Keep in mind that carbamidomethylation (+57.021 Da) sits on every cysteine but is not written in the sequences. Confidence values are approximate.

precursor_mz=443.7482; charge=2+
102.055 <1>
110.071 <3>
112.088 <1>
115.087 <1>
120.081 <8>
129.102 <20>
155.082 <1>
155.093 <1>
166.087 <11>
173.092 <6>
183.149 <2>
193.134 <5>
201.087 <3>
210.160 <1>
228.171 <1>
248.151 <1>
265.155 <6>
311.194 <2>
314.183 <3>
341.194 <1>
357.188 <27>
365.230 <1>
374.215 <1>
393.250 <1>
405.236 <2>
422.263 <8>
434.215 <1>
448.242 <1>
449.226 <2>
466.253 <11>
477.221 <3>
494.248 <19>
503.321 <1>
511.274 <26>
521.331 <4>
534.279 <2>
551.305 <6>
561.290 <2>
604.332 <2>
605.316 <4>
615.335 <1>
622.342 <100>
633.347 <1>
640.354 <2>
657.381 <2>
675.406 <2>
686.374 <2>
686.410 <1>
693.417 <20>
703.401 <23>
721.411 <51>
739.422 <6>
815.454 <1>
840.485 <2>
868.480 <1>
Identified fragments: 102.055 = immonium E, 110.071 = immonium H, 112.088 = immonium R-NH3, 120.081 = immonium F, 166.087 = y1, 173.092 = a2, 201.087 = b2, 228.171 = int KV, 265.155 = y2, 357.188 = b3, 365.230 = int HKV, 393.250 = y3, 422.263 = int RHK, 466.253 = a4, 477.221 = b4-NH3, 494.248 = b4, 521.331 = int RHKV, 551.305 = int ERHK, 604.332 = b5-H2O, 605.316 = b5-NH3, 622.342 = b5, 686.410 = y5, 693.417 = a6, 703.401 = b6-H2O, 721.411 = b6, 815.454 = y6
Peptide: AERHKVF, probability 99%
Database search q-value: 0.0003 | Protein: Inositol-3-phosphate synthase (inos-1, G5ED01) | Organism: Caenorhabditis elegans | Measured neutral mass: 885.482 Da

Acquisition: The biological material was derived from Caenorhabditis elegans. Sample conditions: strain: syp-4::ha(ie29); gfp::cosa-1(meIs8); genotype: HA-tagged SYP-4, GFP-tagged COSA-1; material: meiotic nuclei from germline; time: young adult (48 hours after L1); medium: peptone-enriched nematode growth medium with E. coli OP50; treatment: bait: anti-HA antibody (SYP-4::HA); extract: anti-HA immunoprecipitation, in-gel digestion. The enzyme used for digestion was chymotrypsin.